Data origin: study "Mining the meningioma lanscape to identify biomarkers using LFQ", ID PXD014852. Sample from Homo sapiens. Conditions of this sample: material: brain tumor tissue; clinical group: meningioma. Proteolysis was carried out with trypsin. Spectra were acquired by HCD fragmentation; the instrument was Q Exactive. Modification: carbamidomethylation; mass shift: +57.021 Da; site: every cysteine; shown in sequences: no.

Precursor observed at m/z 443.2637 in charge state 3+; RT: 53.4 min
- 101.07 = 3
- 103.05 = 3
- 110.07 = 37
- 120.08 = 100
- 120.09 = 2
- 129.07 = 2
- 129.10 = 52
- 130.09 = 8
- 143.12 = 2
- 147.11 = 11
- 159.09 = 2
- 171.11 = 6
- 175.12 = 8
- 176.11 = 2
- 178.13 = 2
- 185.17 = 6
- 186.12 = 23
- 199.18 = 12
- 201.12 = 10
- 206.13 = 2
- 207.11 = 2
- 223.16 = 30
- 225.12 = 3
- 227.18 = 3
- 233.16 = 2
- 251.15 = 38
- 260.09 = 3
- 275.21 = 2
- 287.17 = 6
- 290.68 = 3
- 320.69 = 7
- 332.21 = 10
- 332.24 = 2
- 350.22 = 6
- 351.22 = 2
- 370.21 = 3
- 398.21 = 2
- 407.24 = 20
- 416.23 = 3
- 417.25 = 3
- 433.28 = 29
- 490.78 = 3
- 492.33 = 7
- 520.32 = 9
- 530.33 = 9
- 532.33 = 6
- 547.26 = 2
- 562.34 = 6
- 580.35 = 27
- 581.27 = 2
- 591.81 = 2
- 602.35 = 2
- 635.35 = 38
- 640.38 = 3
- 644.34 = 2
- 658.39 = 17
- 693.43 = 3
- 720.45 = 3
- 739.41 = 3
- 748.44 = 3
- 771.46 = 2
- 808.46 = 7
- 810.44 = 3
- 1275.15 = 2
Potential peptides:
* HLVGIDIFTGKK: almost certain, 99%
Modified residues: none | Elemental formula: C62H102N16O16 | Error: +2.5 ppm | Share of listed intensity explained: 76% | Backbone bonds with an ion: 9 of 11 | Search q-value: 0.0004 | Precursor neutral mass: 1326.769 Da
Marked peaks:
| m/z | ion |
|---|---|
| 147.11 | y1 |
| 275.21 | y2 |
| 433.28 | y4 |
| 580.35 | y5 |
| 290.68 | y5^2+ |
| 693.43 | y6 |
| 808.46 | y7 |
| 251.15 | b2 |
| 350.22 | b3 |
| 407.24 | b4 |
| 520.32 | b5 |
| 635.35 | b6 |
| 748.44 | b7 |
| 129.10 | y1-H2O |
| 130.09 | y1-NH3 |
| 562.34 | y5-H2O |
| 332.21 | b3-H2O |
| 223.16 | a2 |
| 492.33 | a5 |
| 143.12 | internal GI-CO |
| 171.11 | internal GI |
| 186.12 | internal GK |
| 287.17 | internal TGK |
| 110.07 | immonium H |
| 120.08 | immonium F |